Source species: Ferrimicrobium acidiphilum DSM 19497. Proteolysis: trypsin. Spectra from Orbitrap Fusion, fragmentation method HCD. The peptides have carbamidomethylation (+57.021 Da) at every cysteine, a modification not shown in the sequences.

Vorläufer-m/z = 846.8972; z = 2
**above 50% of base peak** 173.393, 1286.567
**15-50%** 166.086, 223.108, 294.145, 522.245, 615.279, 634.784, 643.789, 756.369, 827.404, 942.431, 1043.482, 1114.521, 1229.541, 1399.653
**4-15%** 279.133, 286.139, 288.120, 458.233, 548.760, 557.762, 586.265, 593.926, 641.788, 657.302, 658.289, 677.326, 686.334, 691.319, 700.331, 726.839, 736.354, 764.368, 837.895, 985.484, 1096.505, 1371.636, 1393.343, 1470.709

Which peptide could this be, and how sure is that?
GLHYDAVADTADGLAGF (99%)

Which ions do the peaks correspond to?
[(166.09, "y(1)"), (223.11, "y(2)"), (286.14, "internal DAV"), (288.12, "internal ADT"), (294.15, "y(3)"), (522.25, "b(10)(2+)"), (548.76, "b(11)-18(2+)"), (557.76, "b(11)(2+)"), (586.27, "b(5)"), (615.28, "b(12)(2+)"), (634.78, "b(13)-18(2+)"), (643.79, "b(13)(2+)"), (657.30, "b(6)"), (691.32, "b(14)-18(2+)"), (700.33, "b(14)(2+)"), (726.84, "b(15)-18(2+)"), (756.37, "b(7)"), (764.37, "b(16)(2+)"), (827.40, "b(8)"), (837.90, "parent-18(2+)"), (942.43, "b(9)"), (1043.48, "b(10)"), (1096.51, "b(11)-18"), (1114.52, "b(11)"), (1229.54, "b(12)"), (1286.57, "b(13)"), (1399.65, "b(14)"), (1470.71, "b(15)")]

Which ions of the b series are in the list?
b5, b6, b7, b8, b9, b10, b11, b12, b13, b14, b15 and b16.

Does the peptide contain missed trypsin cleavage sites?
None present.

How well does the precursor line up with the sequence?
The calculated value is m/z 846.8968, and the resulting error is +0.4 ppm.